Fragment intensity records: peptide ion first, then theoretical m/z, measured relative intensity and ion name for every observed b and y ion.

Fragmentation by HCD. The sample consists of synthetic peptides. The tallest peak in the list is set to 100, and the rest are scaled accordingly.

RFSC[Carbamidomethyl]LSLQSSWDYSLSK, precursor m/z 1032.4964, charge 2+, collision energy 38
147.113 (39) (y1)
234.145 (100) (y2)
347.229 (26) (y3)
391.209 (19) (b3)
434.261 (37) (y4)
551.240 (5) (b4)
597.324 (25) (y5)
664.324 (18) (b5)
712.351 (11) (y6)
734.338 (13) (b12^2)
751.356 (21) (b6)
864.440 (32) (b7)
992.498 (34) (b8)
1079.530 (12) (b9)
1166.562 (19) (b10)
1467.669 (23) (b12)

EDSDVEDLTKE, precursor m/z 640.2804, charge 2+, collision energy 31
148.060 (51) (y1)
245.077 (27) (b2)
276.155 (55) (y2)
377.203 (47) (y3)
417.216 (7) (y7^2)
447.136 (16) (b4)
490.287 (22) (y4)
605.314 (53) (y5)
734.357 (100) (y6)
833.425 (37) (y7)
948.452 (22) (y8)
1035.484 (45) (y9)
1150.511 (10) (y10)

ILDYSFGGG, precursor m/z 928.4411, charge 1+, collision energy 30
133.061 (2) (y2)
190.082 (11) (y3)
227.175 (31) (b2)
337.151 (25) (y4)
342.202 (100) (b3)
424.183 (10) (y5)
505.266 (6) (b4)
587.246 (9) (y6)
592.298 (8) (b5)
796.388 (3) (b7)

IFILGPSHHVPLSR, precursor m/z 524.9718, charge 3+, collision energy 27
261.160 (41) (b2)
354.711 (1) (y6^2)
374.244 (14) (b3)
423.241 (3) (y7^2)
472.288 (15) (y4)
515.283 (15) (y9^2)
543.794 (68) (y10^2)
551.314 (1) (b10^2)
571.356 (4) (y5)
600.336 (70) (y11^2)
656.878 (100) (y12^2)
708.415 (7) (y6)
730.412 (29) (y13^2)
1086.580 (2) (y10)

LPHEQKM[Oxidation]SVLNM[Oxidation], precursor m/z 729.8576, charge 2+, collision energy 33
166.053 (100) (y1)
211.144 (11) (b2)
280.096 (68) (y2)
348.203 (16) (b3)
393.180 (21) (y3)
477.246 (11) (b4)
484.237 (3) (b8^2)
533.771 (12) (b9^2)
579.281 (3) (y5)
590.313 (6) (b10^2)
605.304 (9) (b5)
624.789 (25) (y10^2)
647.335 (8) (b11^2)
673.316 (15) (y11^2)
733.399 (5) (b6)
854.411 (5) (y7)
880.435 (3) (b7)
967.467 (5) (b8)
1066.535 (15) (b9)
1111.512 (4) (y9)
1179.619 (7) (b10)